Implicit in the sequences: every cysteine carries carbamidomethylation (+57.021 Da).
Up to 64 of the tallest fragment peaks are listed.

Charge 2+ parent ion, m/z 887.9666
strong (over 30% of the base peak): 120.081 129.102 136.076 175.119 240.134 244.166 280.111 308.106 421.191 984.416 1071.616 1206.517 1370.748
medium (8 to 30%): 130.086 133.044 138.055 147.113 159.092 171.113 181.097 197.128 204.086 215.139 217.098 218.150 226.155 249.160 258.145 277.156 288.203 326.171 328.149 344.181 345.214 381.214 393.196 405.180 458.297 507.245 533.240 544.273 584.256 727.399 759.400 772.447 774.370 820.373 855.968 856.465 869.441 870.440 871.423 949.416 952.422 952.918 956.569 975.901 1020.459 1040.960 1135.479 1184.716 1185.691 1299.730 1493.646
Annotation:
147.11  y1
244.17  y2
345.21  y3
458.30  y4
772.45  y7
956.57  y9
1071.62  y10
1299.73  y12
1370.75  y13
759.40  y14++
258.15  b3
405.18  b4
129.10  y1-H2O
130.09  y1-NH3
226.16  y2-H2O
727.40  y14-CH4SO++
240.13  b3-H2O
855.97  p-CH4SO++
856.47  p-CH4SO++ 13C
Match: ASVM[Oxidation]ADIDALKADITPK (99%)
Modifications: oxidation on M4
Elemental formula: C76H131N19O27S
Theoretical neutral mass: 1773.9183 Da
Precursor error: +0.2 ppm
Explained intensity: 30%
Backbone bonds with an ion: 10 of 16
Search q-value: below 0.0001
Source protein: Apolipoprotein A-I (LOC127362115, A0A8P4GDQ8)
Residues: 104-120
Taxon: Dicentrarchus labrax
Precursor neutral mass: 1773.919 Da
Likely co-fragmented peptide: CFIYIPTEM[Oxidation]TWADAEKNCQDR, charge 3, m/z 888.72; its peaks: y1 175.12, b2 308.11, b3 421.19, b4 584.26, y6 820.37, y7 949.42, y8 1020.46, y9 1135.48, y10 1206.52, y12 1493.65

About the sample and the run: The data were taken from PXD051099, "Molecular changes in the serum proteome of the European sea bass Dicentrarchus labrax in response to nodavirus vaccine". The material is from Dicentrarchus labrax. The sample: material: blood serum. Protein cleavage by trypsin. The experiment used Orbitrap Exploris 480 as its mass spectrometer.